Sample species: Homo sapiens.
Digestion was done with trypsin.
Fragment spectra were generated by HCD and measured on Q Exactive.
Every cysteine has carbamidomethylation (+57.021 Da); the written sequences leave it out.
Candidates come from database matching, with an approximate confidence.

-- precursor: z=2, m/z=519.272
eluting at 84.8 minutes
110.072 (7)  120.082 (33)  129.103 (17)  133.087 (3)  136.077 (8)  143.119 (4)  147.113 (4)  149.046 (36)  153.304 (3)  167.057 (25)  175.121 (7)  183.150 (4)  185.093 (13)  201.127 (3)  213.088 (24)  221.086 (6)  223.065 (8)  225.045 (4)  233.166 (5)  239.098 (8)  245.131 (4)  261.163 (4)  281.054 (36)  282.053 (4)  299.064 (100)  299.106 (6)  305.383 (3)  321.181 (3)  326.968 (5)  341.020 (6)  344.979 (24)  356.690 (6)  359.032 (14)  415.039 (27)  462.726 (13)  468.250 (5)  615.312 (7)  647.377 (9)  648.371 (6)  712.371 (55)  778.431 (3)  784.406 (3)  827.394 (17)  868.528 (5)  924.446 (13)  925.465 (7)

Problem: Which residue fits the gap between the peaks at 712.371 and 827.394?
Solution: Subtraction gives 115.023, which matches the residue mass of aspartate (D) (115.027).

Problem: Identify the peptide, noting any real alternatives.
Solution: LPDPFFSSK (firm)

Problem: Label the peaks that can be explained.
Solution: 120.082 [immonium F] | 129.103 [y1-H2O] | 147.113 [y1] | 183.150 [a2] | 321.181 [y3] | 356.690 [y6++] | 462.726 [y8++] | 468.250 [y4] | 615.312 [y5] | 712.371 [y6] | 827.394 [y7] | 924.446 [y8]

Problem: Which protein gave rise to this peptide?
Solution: Acetyl-CoA carboxylase 1 (ACACA, Q13085), residues 869 to 877.